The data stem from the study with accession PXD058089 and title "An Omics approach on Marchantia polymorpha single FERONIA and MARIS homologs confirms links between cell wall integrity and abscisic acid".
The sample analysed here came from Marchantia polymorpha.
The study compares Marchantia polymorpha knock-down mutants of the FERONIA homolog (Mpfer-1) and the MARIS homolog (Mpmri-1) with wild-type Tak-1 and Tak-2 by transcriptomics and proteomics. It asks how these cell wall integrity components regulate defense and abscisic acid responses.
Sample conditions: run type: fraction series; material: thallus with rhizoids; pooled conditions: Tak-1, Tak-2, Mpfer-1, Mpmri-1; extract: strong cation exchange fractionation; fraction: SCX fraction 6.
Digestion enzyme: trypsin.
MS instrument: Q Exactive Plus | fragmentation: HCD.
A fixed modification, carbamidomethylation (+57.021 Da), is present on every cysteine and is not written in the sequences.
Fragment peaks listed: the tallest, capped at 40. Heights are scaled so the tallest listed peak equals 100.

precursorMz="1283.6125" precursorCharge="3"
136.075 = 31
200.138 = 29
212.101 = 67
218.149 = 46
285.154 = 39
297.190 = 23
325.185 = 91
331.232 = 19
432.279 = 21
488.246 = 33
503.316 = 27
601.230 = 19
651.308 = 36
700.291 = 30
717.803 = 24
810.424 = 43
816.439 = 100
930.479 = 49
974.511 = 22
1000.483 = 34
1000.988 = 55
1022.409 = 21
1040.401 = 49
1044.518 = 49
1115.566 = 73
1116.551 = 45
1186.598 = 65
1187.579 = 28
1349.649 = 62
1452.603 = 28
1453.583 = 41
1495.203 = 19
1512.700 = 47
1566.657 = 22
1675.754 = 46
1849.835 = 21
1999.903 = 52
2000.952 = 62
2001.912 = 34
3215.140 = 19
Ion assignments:
218.15 → y2 +AK
331.23 → y3 +I
432.28 → y4 +T
503.32 → y5 +A
816.44 → y8 +PSE
930.48 → y9 +N
1044.52 → y10 +N
1115.57 → y11 +A
1186.60 → y12 +A
1349.65 → y13 +Y
1000.48 → y18(2+)
285.15 → b3 +QVG
1040.40 → b9
1452.60 → b13
1849.84 → b17
601.23 → b6-NH3
700.29 → b7-NH3
1022.41 → b9-H2O
200.14 → a2
212.10 → internal PN
325.19 → internal NIP
488.25 → internal PNIY
651.31 → internal PNIYY
136.08 → Y immonium
1000.99 → y18(2+) M+1
Best hit: QVGMSDVCYPDSLIGNIPNIYYYAANNPSEATIAK
Probability: 90%
PTMs: only the fixed ones
Chemical formula: C170H258N42O56S2
Theoretical neutral mass: 3847.8073 Da
Intensity explained: 68%
Backbone bonds with an ion: 14 of 34
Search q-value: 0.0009
From protein: magnesium chelatase (AXG93_2210s1010, A0A176VWT1)
Location: 876-910
Species: Marchantia polymorpha
Observed mass: 3847.816 Da